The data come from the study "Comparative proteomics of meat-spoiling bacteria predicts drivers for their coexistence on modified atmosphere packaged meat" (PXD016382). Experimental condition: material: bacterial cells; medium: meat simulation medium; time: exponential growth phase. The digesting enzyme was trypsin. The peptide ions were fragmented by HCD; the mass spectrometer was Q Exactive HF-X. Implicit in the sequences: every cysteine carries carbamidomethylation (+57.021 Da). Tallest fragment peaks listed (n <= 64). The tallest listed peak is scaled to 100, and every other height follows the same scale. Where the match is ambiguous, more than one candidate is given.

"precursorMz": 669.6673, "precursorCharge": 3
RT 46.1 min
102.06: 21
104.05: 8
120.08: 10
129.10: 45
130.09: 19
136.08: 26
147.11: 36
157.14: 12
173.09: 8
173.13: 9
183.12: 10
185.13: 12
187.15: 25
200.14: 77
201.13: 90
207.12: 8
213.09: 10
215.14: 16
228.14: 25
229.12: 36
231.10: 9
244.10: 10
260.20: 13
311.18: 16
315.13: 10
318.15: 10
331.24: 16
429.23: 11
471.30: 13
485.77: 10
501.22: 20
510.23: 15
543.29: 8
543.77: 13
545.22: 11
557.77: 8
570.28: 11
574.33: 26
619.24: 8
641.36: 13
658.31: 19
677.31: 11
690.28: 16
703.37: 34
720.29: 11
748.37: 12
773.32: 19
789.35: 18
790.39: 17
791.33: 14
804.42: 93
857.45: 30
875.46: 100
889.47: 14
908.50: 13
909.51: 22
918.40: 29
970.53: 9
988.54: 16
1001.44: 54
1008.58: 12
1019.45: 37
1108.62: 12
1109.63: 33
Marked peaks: 147.11 [y1+ +K], 260.20 [y2+ +I], 331.24 [y3+ +A], 574.33 [y5+ +NE], 703.37 [y6+ +E], 804.42 [y7+ +T], 875.46 [y8+ +A], 988.54 [y9+ +L], 229.12 [b2+ +DI], 543.29 [b5+ +AKD], 658.31 [b6+ +D], 789.35 [b7+ +M], 918.40 [b8+ +E], 1019.45 [b9+ +T], 510.23 [b9++], 129.10 [y1-H2O+], 130.09 [y1-NH3+], 857.45 [y8-H2O+], 429.23 [y8-H2O++], 970.53 [y9-H2O+], 485.77 [y9-H2O++], 1001.44 [b9-H2O+], 501.22 [b9-H2O++], 557.77 [b10-H2O++], 201.13 [a2+], 157.14 [internal IA-CO], 173.09 [internal AT], 185.13 [internal IA], 187.15 [internal TL-CO], 200.14 [internal AK], 213.09 [internal ET-H2O], 215.14 [internal TL], 231.10 [internal ET], 244.10 [internal EN], 315.13 [internal NEA], 102.06 [imm(E)], 104.05 [imm(M)]
Putative peptide: DIAKDDMETLATENEAIK
Certainty: 99%
Modified residues: none
Molecular formula: C83H139N21O34S
Monoisotopic mass: 2005.9514 Da
Bond coverage: 13 of 17
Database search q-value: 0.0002
From protein: Leucine--tRNA ligase (leuS, A0AAW9K734)
Protein's organism: Carnobacterium maltaromaticum
Precursor neutral mass: 2005.980 Da